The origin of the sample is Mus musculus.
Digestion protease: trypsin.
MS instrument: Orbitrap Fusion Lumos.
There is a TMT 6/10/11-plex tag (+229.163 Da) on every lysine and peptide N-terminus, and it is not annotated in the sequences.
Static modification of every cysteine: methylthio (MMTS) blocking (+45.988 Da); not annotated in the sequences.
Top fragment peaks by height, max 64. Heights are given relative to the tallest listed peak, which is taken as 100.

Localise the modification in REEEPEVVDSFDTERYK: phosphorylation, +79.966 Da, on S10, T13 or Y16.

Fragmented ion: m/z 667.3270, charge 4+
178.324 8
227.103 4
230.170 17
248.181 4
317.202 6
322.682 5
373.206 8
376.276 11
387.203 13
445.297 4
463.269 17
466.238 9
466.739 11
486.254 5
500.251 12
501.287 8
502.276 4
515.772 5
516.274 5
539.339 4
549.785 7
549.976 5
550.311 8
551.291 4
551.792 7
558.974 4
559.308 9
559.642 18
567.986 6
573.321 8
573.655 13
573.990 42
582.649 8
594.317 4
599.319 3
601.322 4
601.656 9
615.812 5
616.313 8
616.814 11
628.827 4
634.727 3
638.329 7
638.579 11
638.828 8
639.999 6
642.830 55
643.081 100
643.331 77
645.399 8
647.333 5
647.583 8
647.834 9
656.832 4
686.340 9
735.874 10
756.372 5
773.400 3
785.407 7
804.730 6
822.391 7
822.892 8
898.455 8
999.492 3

Modified at S10: REEEPEVVDS(+79.97)FDTERYK. A modification at S10 accounts for y5(2+) at 463.269 and y7(2+) at 594.317, whereas one at T13 does not. On the basis of y5(2+) at 463.269, y2 at 539.339 and y7(2+) at 594.317, the site that fits is S10, not Y16.

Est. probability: 0.99
What each peak is: {"y1": 376.28, "y2": 539.34, "y5(2+)": 463.27, "y7(2+)": 594.32, "b3(2+)": 322.68, "b4": 773.40, "b4(2+)": 387.20, "b6": 999.49, "b6(2+)": 500.25, "b7(2+)": 549.79, "b8(2+)": 599.32, "b9(2+)": 656.83, "y8-H3PO4(2+)": 628.83, "y9-H3PO4(2+)": 686.34, "y10-H3PO4(2+)": 735.87, "y11-H3PO4(2+)": 785.41, "y13-H3PO4(2+)": 898.46, "b4-NH3": 756.37, "b9-H2O(2+)": 647.83, "b12-H3PO4(2+)": 822.39, "precursor-H3PO4(4+)": 642.83, "intact tag": 230.17, "precursor-H3PO4(4+) 13C": 643.08, "precursor-H3PO4(4+) 13C2": 643.33, "b12-H3PO4(2+) 13C": 822.89}